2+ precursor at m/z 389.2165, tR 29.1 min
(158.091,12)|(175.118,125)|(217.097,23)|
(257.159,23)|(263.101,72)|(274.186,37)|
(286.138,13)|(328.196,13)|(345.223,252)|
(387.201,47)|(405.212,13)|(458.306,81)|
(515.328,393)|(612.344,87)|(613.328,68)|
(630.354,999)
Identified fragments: 158.091 y1-NH3, 175.118 y1, 257.159 y2-NH3, 263.101 b2, 274.186 y2, 286.138 internal DGL, 328.196 y3-NH3, 345.223 y3, 458.306 y4, 515.328 y5, 612.344 y6-H2O, 613.328 y6-NH3, 630.354 y6
Interpretation: FDGLAVR
ID confidence: secure, 99%
Close rivals: none close
Theoretical neutral mass: 776.4181 Da
Precursor mass error: +0.5 ppm
Intensity explained: 96%
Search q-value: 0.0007
Neutral mass: 776.418 Da
Residues whose order the peaks leave open: none

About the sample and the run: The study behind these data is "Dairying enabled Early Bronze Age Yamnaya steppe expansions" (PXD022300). Sample details: organism: Homo sapiens; material: dental calculus (ancient). Enzyme: trypsin. MS used: Q Exactive HF.